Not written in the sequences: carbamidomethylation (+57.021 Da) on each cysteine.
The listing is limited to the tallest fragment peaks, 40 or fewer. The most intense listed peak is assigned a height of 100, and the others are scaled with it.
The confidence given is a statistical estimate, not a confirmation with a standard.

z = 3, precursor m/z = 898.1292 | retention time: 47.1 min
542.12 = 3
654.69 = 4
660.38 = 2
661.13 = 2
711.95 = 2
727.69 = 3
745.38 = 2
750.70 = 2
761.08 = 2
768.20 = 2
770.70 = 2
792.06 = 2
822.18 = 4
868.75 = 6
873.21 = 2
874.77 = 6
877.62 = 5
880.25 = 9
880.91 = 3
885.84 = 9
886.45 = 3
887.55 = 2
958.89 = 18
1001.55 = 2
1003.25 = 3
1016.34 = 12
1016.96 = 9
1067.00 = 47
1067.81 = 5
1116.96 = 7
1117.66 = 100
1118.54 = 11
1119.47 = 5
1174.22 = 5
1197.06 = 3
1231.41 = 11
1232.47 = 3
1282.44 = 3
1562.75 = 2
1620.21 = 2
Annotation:
958.89  y18^2+
1016.34  y19^2+ +D
1067.00  y20^2+ +T
711.95  y20^3+
1117.66  y21^2+ +T
1174.22  y22^2+ +I
1231.41  y23^2+ +D
1282.44  y24^2+ +T
542.12  b5-H2O
Peptide call: ETDITTDDGTAAFEALTELKPNIVK (90%)
PTMs: none
Elemental formula: C117H190N28O44
Theoretical neutral mass: 2691.3491 Da
Precursor error: +6.2 ppm
Matched intensity: 61%
Backbone bonds with an ion: 7 of 24
Source protein: Putative spermidine/putrescine transport system substrate-binding protein (C8U37_11317, A0A2T5IIH0)
Location: 195-219
Order not fixed by the main ion series: D8-K25

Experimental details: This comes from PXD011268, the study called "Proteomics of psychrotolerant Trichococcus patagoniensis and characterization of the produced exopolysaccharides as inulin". The sample derives from Trichococcus patagoniensis. The sample: strain: DSM 18806T; material: cells; treatment: growth at 30 °C; extract: French press lysate, in-gel tryptic digest; fraction: gel slice b. Digestion: trypsin. These are CID spectra acquired on LTQ Orbitrap. The fragment scans are low resolution (about ±0.5 m/z).